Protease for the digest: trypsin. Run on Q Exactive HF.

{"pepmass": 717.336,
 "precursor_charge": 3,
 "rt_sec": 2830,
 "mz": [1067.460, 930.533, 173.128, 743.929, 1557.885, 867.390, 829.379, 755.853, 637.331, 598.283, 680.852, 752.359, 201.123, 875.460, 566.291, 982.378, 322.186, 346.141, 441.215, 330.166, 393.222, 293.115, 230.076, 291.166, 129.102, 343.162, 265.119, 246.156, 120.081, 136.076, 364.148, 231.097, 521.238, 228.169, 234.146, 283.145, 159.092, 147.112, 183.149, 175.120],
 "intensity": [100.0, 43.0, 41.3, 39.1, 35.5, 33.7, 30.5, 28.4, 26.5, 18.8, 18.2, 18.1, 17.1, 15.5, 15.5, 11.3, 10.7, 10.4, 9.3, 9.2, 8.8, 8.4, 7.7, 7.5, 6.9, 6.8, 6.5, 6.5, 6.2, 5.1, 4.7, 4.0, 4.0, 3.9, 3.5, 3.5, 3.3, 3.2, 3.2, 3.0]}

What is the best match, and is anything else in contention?
SLEYFSEVKEADDAGAFGSK, probability 0.99

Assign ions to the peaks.
imm. F 120.081
y1-H2O 129.102
imm. Y 136.076
y1 147.112
a2 173.128
b2 201.123
internal VK 228.169
y2 234.146
internal EY-CO 265.119
y3 291.166
internal EY 293.115
b3 330.166
internal FSE-H2O 346.141
internal FSE 364.148
y6 566.291
y12(2+) 598.283
y7 637.331
y8 752.359
y15(2+) 755.853
y16(2+) 829.379
y9 867.390
y11 1067.460

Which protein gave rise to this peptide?
thioredoxin-dependent peroxiredoxin (CHLRE_17g743897v5, A0A2K3CRX7), residues 261 to 280.

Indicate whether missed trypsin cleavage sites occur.
Total missed: 1 (after K9).

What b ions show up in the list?
b2 and b3.